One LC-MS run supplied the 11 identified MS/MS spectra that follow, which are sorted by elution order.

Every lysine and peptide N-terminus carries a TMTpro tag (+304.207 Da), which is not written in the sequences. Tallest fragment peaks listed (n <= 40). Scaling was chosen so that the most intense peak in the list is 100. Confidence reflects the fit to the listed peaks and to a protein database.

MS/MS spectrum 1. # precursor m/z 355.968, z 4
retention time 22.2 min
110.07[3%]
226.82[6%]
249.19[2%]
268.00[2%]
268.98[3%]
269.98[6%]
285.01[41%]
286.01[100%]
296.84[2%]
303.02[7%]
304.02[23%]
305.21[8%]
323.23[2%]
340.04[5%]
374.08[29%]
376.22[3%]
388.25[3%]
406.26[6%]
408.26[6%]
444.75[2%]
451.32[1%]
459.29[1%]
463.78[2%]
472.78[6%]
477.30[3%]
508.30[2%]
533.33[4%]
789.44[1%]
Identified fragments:
110.07 immonium H
305.21 whole tag
406.26 b1
408.26 y4²⁺
451.32 y1
459.29 b2-H2O
463.78 y5-H2O²⁺
472.78 y5²⁺
477.30 b2
508.30 y6²⁺
Rank 1: TAEAHRK
How sure: 0.90
Calculated monoisotopic mass: 1419.8443 Da | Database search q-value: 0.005 | Measured neutral mass: 1419.843 Da

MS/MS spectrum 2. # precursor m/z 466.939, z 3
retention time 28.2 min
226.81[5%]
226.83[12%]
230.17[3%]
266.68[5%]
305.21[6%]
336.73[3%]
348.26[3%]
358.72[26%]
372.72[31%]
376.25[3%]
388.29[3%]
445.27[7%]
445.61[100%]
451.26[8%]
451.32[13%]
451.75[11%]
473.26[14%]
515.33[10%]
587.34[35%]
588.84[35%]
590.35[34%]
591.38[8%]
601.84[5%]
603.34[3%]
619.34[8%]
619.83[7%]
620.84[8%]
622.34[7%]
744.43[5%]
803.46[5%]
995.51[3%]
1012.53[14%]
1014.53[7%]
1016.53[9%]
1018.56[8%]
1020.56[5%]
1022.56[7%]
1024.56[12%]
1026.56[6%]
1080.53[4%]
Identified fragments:
266.68 b2²⁺
305.21 whole tag
348.26 a1
372.72 b4²⁺
376.25 b1
445.61 precursor-CH4SO³⁺
451.32 y1
515.33 b2-NH3
591.38 y3-CH4SO
744.43 b4
803.46 y5-CH4SO
Rank 1: ARPDGM(ox)K
How sure: 0.90
Calculated monoisotopic mass: 1397.7946 Da | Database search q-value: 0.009 | Measured neutral mass: 1397.795 Da

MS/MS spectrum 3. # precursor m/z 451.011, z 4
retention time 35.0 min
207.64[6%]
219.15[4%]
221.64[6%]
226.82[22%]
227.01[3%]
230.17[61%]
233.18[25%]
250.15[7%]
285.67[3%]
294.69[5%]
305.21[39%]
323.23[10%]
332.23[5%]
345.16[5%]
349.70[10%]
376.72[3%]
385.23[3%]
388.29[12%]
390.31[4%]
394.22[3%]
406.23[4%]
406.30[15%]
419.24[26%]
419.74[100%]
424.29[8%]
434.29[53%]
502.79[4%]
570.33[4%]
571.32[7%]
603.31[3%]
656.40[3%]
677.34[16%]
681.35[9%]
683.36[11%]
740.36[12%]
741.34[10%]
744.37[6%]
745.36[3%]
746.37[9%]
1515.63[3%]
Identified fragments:
221.64 b1²⁺
250.15 b2²⁺
285.67 b3²⁺
294.69 y2²⁺
305.21 whole tag
349.70 b4²⁺
394.22 y4-NH3²⁺
434.29 y1-NH3
502.79 y6²⁺
570.33 b3
Rank 1: HGAQVTVTDHK
How sure: 0.98
Calculated monoisotopic mass: 1800.0139 Da | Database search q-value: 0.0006 | Measured neutral mass: 1800.015 Da

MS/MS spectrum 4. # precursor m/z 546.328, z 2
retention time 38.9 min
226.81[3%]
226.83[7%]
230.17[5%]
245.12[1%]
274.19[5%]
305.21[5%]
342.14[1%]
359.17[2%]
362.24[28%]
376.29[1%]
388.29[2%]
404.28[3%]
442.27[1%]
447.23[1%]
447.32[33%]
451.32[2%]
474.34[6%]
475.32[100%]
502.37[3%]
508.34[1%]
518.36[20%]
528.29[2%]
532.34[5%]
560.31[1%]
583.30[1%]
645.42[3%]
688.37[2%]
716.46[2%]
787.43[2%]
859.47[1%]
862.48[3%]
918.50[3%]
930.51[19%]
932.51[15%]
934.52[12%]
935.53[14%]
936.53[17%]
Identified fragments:
245.12 y2-NH3
305.21 whole tag
359.17 y3-NH3
376.29 a1
404.28 b1
447.23 y4
532.34 b2
560.31 y5
645.42 b3
688.37 y6
716.46 b4
Rank 1: VQIANSR
How sure: 0.90
Calculated monoisotopic mass: 1090.6419 Da | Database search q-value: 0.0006 | Measured neutral mass: 1090.641 Da

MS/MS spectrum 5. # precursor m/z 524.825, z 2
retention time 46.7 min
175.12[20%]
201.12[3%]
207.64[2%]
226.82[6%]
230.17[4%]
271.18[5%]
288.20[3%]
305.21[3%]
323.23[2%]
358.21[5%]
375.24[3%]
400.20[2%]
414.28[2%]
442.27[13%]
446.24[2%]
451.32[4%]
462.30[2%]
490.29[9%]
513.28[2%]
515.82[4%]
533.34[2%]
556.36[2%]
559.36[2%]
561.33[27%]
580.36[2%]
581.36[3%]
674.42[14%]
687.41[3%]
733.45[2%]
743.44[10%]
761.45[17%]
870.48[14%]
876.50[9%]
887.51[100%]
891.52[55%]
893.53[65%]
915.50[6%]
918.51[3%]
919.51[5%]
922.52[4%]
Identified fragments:
175.12 y1
271.18 y2-NH3
288.20 y2
305.21 whole tag
358.21 y3-NH3
375.24 y3
462.30 a3
490.29 b3
515.82 precursor-H2O²⁺
533.34 a4
559.36 y5
561.33 b4
674.42 b5
687.41 y7
733.45 a6
743.44 b6-H2O
761.45 b6
Rank 1: GGAALSIR
How sure: 0.99
Calculated monoisotopic mass: 1047.6361 Da | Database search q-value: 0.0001 | Measured neutral mass: 1047.635 Da

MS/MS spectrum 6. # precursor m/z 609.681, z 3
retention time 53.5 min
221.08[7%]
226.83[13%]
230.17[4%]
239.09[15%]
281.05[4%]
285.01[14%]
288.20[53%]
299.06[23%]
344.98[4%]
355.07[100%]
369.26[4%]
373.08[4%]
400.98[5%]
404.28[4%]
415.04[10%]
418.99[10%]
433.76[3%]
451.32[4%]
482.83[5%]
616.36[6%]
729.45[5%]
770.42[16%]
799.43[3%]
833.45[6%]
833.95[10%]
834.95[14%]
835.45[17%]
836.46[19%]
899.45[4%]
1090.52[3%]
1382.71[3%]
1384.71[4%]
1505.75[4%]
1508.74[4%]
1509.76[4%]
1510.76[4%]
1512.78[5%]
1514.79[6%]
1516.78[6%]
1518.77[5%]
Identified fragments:
288.20 y2
369.26 b1²⁺
482.83 b3²⁺
770.42 b8²⁺
1090.52 y9
Rank 1: KVQMAEEDLR
How sure: 0.90
Calculated monoisotopic mass: 1826.0217 Da | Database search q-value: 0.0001 | Measured neutral mass: 1826.021 Da

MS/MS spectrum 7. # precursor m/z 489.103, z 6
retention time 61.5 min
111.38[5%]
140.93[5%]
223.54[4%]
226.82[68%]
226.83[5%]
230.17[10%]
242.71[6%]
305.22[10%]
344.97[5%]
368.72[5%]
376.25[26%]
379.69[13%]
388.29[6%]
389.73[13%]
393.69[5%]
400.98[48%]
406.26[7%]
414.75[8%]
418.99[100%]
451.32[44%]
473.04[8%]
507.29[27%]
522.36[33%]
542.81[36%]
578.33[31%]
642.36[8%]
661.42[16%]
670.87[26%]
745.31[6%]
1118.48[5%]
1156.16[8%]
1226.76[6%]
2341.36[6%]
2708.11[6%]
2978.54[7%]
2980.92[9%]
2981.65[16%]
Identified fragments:
305.22 whole tag
414.75 b6²⁺
451.32 y1
507.29 b9²⁺
522.36 y2
542.81 b10²⁺
578.33 b11²⁺
642.36 b13²⁺
670.87 b14²⁺
Rank 1: RGAAPAAGGAAAGGMPLVDPNDSVAK
How sure: 0.90
Calculated monoisotopic mass: 2928.5737 Da | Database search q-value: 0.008 | Measured neutral mass: 2928.574 Da

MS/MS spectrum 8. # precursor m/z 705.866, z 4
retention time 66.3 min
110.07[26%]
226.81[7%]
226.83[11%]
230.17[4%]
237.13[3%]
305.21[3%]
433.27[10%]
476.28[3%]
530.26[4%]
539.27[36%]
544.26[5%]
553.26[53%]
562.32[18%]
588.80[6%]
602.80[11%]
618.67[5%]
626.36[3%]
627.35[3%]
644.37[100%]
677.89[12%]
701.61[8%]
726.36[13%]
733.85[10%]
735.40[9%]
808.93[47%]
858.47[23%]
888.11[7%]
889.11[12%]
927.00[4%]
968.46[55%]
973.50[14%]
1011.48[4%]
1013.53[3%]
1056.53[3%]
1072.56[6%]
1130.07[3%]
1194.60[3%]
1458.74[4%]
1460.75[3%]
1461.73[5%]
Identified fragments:
110.07 immonium H
237.13 internal HV
305.21 whole tag
433.27 b1
476.28 y4
544.26 b7-H2O²⁺
553.26 b7²⁺
562.32 b2
602.80 b8²⁺
626.36 y6-H2O
627.35 y6-NH3
644.37 y6
677.89 y9²⁺
701.61 precursor-NH3⁴⁺
726.36 b13³⁺
733.85 b10²⁺
735.40 y10²⁺
808.93 y11²⁺
858.47 y12²⁺
927.00 y13²⁺
968.46 b6
1056.53 y16²⁺
1130.07 y17²⁺
1194.60 y18²⁺
Rank 1: QEFSGDHVFDYKDPASLTR
How sure: 0.99
Calculated monoisotopic mass: 2819.4376 Da | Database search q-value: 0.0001 | Measured neutral mass: 2819.435 Da

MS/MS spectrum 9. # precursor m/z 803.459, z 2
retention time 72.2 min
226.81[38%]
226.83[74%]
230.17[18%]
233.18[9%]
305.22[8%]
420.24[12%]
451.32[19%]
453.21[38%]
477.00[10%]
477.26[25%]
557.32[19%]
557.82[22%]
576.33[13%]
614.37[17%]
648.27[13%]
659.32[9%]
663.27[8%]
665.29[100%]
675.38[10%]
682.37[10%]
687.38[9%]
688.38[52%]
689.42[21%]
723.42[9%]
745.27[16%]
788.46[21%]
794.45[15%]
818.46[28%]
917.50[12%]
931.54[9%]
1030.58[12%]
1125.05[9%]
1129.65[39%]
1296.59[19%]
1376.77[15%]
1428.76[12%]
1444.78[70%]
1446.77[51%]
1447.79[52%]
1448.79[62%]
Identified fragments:
305.22 whole tag
477.26 b2
576.33 b3
675.38 y6
689.42 b4
788.46 y7
794.45 precursor-H2O²⁺
818.46 b5
917.50 y8
931.54 b6
1030.58 y9
1129.65 y10
Rank 1: GDVLEISTLAQR
How sure: 0.90
Calculated monoisotopic mass: 1604.9058 Da | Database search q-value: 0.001 | Measured neutral mass: 1604.903 Da

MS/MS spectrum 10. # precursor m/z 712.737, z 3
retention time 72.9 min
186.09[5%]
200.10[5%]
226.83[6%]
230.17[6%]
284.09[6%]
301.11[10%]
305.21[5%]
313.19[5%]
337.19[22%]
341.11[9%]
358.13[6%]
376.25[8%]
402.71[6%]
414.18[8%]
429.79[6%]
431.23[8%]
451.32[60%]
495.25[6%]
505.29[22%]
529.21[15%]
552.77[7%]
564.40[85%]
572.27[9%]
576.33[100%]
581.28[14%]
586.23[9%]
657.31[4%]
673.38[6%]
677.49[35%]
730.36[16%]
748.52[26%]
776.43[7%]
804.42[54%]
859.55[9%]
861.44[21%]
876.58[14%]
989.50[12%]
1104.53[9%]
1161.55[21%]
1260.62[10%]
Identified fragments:
186.09 internal GQ
200.10 internal QA
301.11 internal GQD
305.21 whole tag
313.19 internal QAI
358.13 internal GQDG
376.25 b1
414.18 internal PMGQ
451.32 y1
505.29 b2
529.21 internal PMGQD
564.40 y2
576.33 b3
586.23 internal PMGQDG
673.38 b4
677.49 y3
748.52 y4
776.43 a5
804.42 b5
859.55 y5-NH3
861.44 b6
876.58 y5
989.50 b7
1104.53 b8
1161.55 b9
1260.62 b10
Rank 1: AEAPMGQDGVQAILK
How sure: 0.99
Calculated monoisotopic mass: 2135.1906 Da | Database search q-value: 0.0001 | Measured neutral mass: 2135.189 Da

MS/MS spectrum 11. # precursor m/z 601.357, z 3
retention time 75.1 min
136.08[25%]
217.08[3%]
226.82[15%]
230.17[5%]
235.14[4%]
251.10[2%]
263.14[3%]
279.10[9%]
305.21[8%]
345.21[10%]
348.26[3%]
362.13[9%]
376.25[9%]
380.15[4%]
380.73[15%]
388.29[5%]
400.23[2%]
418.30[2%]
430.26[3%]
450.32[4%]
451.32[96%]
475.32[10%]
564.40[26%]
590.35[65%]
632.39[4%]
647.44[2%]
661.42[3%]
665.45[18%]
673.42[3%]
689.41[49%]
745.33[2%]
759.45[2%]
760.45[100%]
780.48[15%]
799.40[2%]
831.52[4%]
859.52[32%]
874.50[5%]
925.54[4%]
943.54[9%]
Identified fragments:
136.08 immonium Y
217.08 internal DT
235.14 internal VY-CO
251.10 internal YD-CO
263.14 internal VY
279.10 internal YD
305.21 whole tag
348.26 a1
362.13 internal YDT-H2O
376.25 b1
380.15 internal YDT
451.32 y1
475.32 b2
564.40 y2
590.35 b3
647.44 y3-H2O
661.42 a4
665.45 y3
689.41 b4
760.45 b5
780.48 y4
831.52 a6
859.52 b6
925.54 y5-H2O
943.54 y5
Rank 1: AVDVAVYDTIK
How sure: 0.99
Calculated monoisotopic mass: 1801.0482 Da | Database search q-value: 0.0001 | Measured neutral mass: 1801.049 Da

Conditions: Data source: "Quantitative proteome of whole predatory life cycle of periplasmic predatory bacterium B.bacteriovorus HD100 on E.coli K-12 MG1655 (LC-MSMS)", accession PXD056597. Species of origin: Bdellovibrio bacteriovorus HD100. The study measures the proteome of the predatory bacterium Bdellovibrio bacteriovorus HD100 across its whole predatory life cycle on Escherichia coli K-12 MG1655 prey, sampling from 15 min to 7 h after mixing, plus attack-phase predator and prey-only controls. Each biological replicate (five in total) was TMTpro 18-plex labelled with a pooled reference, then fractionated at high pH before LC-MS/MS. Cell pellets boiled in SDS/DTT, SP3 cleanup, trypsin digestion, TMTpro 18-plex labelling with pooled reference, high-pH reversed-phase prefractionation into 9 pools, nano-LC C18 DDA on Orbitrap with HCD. The sample: strain: HD100 and K-12 MG1655; material: cell pellet; genotype: wild type; medium: Ca/HEPES buffer. enzyme=trypsin. Data acquired on Orbitrap Fusion Lumos.